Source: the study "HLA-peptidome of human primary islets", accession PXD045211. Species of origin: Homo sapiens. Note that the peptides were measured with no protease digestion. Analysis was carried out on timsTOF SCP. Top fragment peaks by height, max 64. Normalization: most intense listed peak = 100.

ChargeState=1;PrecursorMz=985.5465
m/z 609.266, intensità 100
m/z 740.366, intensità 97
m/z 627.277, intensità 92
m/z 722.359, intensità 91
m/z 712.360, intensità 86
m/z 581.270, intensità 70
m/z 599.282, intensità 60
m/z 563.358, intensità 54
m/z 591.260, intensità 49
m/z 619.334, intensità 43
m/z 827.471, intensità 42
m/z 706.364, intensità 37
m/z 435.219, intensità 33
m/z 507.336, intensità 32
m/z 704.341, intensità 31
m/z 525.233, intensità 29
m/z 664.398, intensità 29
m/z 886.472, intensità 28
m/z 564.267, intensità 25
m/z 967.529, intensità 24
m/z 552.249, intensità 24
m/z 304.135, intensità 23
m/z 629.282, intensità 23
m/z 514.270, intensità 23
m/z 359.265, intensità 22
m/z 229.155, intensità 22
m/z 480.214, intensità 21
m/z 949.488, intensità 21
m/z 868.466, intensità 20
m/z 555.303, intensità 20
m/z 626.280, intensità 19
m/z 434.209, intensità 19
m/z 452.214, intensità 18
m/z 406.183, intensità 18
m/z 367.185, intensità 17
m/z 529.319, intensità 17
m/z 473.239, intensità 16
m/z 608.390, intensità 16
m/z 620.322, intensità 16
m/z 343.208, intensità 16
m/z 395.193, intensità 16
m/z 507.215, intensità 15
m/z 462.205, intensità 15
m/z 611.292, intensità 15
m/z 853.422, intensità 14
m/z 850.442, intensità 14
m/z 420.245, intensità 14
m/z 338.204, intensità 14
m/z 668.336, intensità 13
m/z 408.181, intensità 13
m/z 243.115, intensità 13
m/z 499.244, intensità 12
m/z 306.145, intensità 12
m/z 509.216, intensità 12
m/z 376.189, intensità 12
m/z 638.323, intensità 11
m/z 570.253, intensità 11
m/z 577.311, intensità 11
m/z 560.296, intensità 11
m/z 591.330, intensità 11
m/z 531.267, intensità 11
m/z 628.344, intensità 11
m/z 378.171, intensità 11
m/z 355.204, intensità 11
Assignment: GTYTGFIKV
Chance of being right: 99%
Theoretical neutral mass: 984.5280 Da
Precursor error: +11.4 ppm
Intensity explained: 46%
Bond coverage: 7 of 8
Protein's organism: Homo sapiens
Interpreted peaks:
| m/z | ion |
|---|---|
| 359.265 | y3+ |
| 563.358 | y5+ |
| 664.398 | y6+ |
| 827.471 | y7+ |
| 480.214 | b5+ |
| 627.277 | b6+ |
| 740.366 | b7+ |
| 868.466 | b8+ |
| 462.205 | b5-H2O+ |
| 609.266 | b6-H2O+ |
| 722.359 | b7-H2O+ |
| 850.442 | b8-H2O+ |
| 452.214 | a5+ |
| 599.282 | a6+ |
| 712.360 | a7+ |
| 967.529 | p-H2O+ |
| 306.145 | int. TGF |